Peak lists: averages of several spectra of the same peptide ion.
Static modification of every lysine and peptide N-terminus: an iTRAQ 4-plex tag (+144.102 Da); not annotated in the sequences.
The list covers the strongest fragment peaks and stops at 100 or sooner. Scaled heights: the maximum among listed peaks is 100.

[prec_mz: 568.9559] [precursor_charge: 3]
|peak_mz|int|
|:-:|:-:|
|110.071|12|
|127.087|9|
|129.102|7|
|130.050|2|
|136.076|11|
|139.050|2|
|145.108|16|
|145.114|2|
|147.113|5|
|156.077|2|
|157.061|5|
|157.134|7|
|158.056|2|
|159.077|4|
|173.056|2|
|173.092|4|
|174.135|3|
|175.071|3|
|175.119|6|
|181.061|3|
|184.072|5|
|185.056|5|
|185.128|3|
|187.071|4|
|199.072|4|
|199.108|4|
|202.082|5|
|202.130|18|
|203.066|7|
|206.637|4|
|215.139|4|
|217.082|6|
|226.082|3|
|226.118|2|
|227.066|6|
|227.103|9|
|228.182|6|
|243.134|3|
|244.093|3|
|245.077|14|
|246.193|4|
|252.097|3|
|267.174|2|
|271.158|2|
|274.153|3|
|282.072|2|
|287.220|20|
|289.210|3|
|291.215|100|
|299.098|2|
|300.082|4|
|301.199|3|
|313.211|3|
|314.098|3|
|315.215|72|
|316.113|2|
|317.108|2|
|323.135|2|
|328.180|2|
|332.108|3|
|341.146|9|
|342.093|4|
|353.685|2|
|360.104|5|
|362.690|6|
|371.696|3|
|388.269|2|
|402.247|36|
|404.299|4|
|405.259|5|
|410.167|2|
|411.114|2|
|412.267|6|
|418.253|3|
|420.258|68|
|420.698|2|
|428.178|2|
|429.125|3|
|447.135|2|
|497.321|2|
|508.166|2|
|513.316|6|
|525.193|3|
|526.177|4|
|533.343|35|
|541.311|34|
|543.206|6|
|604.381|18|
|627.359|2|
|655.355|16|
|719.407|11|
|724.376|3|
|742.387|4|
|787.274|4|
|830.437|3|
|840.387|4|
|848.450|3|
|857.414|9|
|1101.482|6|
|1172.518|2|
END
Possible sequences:
- GLPENSDEDALEK (confidence 99%)
Formula: C66[13C]6H117N17[15N]2O28 | Monoisotopic mass: 1703.8457 Da
Peak annotations:
145.108  cleaved tag
157.134  int. AL-CO
159.077  int. DA-CO
174.135  a_1
175.071  int. SD-CO
184.072  int. NS-H2O
185.056  int. SD-H2O
185.128  int. AL
187.071  int. DA
199.108  int. PE-CO
202.082  int. NS
202.130  b_1
203.066  int. SD
215.139  int. LE-CO
217.082  int. DE-CO
226.082  int. EN-H2O
227.066  int. DE-H2O
227.103  int. PE
243.134  int. LE
244.093  int. EN
245.077  int. DE
267.174  y_3²⁺
287.220  a_2
291.215  y_1
299.098  int. NSD-H2O
314.098  int. SDE-H2O
315.215  b_2
316.113  int. EDA
317.108  int. NSD
323.135  int. PEN-H2O
332.108  int. SDE
341.146  int. PEN
342.093  int. DED-H2O
360.104  int. DED
402.247  y_2-H2O
412.267  b_3
420.258  y_2
428.178  int. PENS
447.135  int. SDED
513.316  a_4
533.343  y_3
541.311  b_4
543.206  int. PENSD
604.381  y_4
627.359  a_5
655.355  b_5
719.407  y_5
724.376  b_6-H2O
742.387  b_6
830.437  y_6-H2O
840.387  b_7-NH3
848.450  y_6
857.414  b_7
1101.482  b_9
1172.518  b_10

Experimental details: Sampled organism(s): Plasmodium falciparum. These are HCD spectra.